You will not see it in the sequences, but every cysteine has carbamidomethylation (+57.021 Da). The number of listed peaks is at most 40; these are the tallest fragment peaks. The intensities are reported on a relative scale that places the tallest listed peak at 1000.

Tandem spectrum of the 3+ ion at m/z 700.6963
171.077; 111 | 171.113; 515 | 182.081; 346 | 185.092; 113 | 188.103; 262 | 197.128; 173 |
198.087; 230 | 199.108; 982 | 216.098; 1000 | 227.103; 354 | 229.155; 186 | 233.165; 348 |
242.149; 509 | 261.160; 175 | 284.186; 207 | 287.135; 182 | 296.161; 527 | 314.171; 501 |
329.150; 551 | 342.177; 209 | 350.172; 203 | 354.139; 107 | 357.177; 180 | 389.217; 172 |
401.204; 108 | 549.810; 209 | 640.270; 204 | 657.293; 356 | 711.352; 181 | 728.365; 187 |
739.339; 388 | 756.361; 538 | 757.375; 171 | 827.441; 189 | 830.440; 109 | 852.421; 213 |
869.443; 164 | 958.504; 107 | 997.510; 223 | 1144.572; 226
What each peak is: internal VA at 171.113, internal SP at 185.092, a2 at 188.103, b2-H2O at 198.087, y2-H2O at 199.108, b2 at 216.098, internal FL-CO at 233.165, internal IQ at 242.149, internal FL at 261.160, b3 at 287.135, y3-H2O at 296.161, y3 at 314.171, internal NQV at 342.177, internal ASPT at 357.177, internal IQF at 389.217, y4 at 401.204, b6-NH3 at 640.270, b6 at 657.293, a7 at 728.365, b7-NH3 at 739.339, b7 at 756.361, b8-NH3 at 852.421, b8 at 869.443, b9 at 997.510, b10 at 1144.572
Top candidate: NTAQNQVIQFLNTGVASPTP - probable
Modified residues: none
Chemical formula: C91H146N26O31
Mass error: +1.1 ppm
Bonds covered: 9 of 19
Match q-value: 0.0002
Protein match: Lipoprotein (MXAN_7039, Q1CWS1)
Residues: 996-1015
Precursor neutral mass: 2099.067 Da
Order not fixed by the main ion series: N1-T2, Q4-Q6, L11-A16, P18-P20

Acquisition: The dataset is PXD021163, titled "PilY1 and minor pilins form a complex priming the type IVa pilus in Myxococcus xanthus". Sample organism: Myxococcus xanthus DK 1622. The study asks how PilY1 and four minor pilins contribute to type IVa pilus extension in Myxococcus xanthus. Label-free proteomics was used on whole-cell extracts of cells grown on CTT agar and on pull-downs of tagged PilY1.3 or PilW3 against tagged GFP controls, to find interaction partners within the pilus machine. Sample conditions: strain: DK1622 derivative. The proteins had been digested by trypsin. The instrument in this experiment was Q Exactive.